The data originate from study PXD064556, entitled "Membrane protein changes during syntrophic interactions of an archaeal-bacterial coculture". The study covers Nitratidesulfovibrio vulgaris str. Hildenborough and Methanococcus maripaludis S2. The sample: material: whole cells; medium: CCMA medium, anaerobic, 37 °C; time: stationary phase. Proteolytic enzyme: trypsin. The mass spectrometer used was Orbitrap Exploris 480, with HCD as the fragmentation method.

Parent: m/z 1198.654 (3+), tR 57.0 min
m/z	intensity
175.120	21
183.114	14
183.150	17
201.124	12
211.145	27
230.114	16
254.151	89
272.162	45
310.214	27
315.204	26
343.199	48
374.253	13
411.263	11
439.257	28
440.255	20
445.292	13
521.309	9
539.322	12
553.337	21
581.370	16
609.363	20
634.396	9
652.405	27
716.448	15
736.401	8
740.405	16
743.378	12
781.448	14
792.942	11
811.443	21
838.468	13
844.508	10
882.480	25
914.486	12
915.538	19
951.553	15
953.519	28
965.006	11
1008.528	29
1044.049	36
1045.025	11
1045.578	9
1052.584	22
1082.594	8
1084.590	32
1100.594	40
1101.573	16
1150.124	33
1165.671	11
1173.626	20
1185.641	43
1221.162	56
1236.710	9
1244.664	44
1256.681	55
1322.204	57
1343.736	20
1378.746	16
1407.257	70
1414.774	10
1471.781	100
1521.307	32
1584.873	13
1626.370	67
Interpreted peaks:
* 175.120 = y1 +R
* 374.253 = y3 +AK
* 445.292 = y4 +A
* 315.204 = y6^2 +AL
* 716.448 = y7 +S
* 844.508 = y8 +Q
* 915.538 = y9 +A
* 1173.626 = y11 +EE
* 1244.664 = y12 +A
* 1343.736 = y13 +V
* 1414.774 = y14 +A
* 1471.781 = y15 +G
* 736.401 = y15^2
* 1584.873 = y16 +L
* 792.942 = y16^2
* 914.486 = y19^2 +GAD
* 965.006 = y20^2 +T
* 1008.528 = y21^2 +S
* 1044.049 = y22^2 +A
* 1100.594 = y23^2 +L
* 1150.124 = y24^2 +V
* 1185.641 = y25^2 +A
* 1221.162 = y26^2 +A
* 1256.681 = y27^2 +A
* 1322.204 = y28^2 +M
* 1378.746 = y29^2 +L
* 1407.257 = y30^2 +G
* 1521.307 = y32^2 +VE
* 1626.370 = y34^2 +PL
* 201.124 = b2 +LS
* 272.162 = b3 +A
* 343.199 = b4 +A
* 440.255 = b5 +P
* 553.337 = b6 +L
* 652.405 = b7 +V
* 781.448 = b8 +E
* 838.468 = b9 +G
* 951.553 = b10 +L
* 1082.594 = b11 +M
* 183.114 = b2-18
* 254.151 = b3-18
* 634.396 = b7-18
* 183.150 = internal PL-28
* 211.145 = internal PL
* 230.114 = internal SAA
* 310.214 = internal PLV
* 439.257 = internal PLVE
* 609.363 = internal PLVEGL
Match: LSAAPLVEGLMAAAVLASTGADLGAVAEEAQSALAAKR, high
PTMs: none | Molecular formula: C155H265N43O52S | Calculated monoisotopic mass: 3592.9134 Da | Bond coverage: 31 of 37 | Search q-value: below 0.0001 | Species: Nitratidesulfovibrio vulgaris | Neutral mass: 3592.940 Da